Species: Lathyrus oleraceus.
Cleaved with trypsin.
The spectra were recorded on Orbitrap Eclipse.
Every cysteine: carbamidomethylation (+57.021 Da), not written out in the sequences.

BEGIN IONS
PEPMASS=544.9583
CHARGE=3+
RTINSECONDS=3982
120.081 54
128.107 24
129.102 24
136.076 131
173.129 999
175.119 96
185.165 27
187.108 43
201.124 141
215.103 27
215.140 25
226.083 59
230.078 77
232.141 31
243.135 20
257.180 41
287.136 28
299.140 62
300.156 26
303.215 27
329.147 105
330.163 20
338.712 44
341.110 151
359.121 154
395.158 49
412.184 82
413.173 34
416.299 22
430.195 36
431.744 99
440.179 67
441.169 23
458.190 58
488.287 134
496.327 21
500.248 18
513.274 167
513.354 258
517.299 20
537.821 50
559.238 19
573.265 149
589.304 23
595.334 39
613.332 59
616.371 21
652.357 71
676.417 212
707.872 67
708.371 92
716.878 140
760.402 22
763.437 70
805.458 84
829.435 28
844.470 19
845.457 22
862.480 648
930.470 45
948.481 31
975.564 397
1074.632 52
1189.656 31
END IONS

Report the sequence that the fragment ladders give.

Precursor (3+) at m/z 544.9583: neutral mass 1631.853 Da.

Beginning at water plus a proton (19.018), read the y ions from the C-terminus:
y1 175.119: +156.101 = R
y2 303.215: +128.096 = K
y3 416.299: +113.084 = L/I
y4 513.354: +97.055 = P
y5 676.417: +163.063 = Y
y6 805.458: +129.041 = E
y7 862.480: +57.022 = G
y8 975.564: +113.084 = L/I
y9 1074.632: +99.068 = V
y10 1189.656: +115.024 = D
Spacing between the final y ion and MH+: 443.20 = residues left unassigned

The b-ion series, read from the N-terminus, with a start of 1.007 (one proton):
b2 201.124: +200.117 = perhaps L/I + S, or T + V (order unknown)
b? 559.238: +358.114 = residues left unassigned

b 201.124 plus y 1189.656 differs from the neutral mass plus two protons by 243.09 = perhaps D + Q, or E + N, or G + W (order unknown)

Sequence with mass gaps: <200.117><243.09>DVLGEYPLKR. Mass does not tell L from I, so L stands for either.

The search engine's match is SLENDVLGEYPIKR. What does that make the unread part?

The gap of 200.117 is SL, calculated 200.116.
The gap of 243.09 is EN, calculated 243.086.
The whole peptide comes to 1631.852 Da, against 1631.853 measured.

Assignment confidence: 0.99
Fragment annotation: 136.076 = immonium Y; 173.129 = a2; 175.119 = y1; 187.108 = internal-DV-CO; 201.124 = b2; 215.103 = internal-DV; 215.140 = internal-LE-CO; 230.078 = internal-ND; 243.135 = internal-LE; 257.180 = y4^2; 300.156 = internal-LGE; 303.215 = y2; 329.147 = internal-NDV; 338.712 = y5^2; 341.110 = internal-END-H2O; 359.121 = internal-END; 416.299 = y3; 431.744 = y7^2; 458.190 = internal-ENDV; 488.287 = y8^2; 496.327 = y4-NH3; 513.354 = y4; 537.821 = y9^2; 559.238 = b5; 595.334 = y10^2; 652.357 = y11^2; 676.417 = y5; 707.872 = y12-H2O^2; 708.371 = y12-NH3^2; 716.878 = y12^2; 805.458 = y6; 844.470 = y7-H2O; 845.457 = y7-NH3; 862.480 = y7; 975.564 = y8; 1074.632 = y9; 1189.656 = y10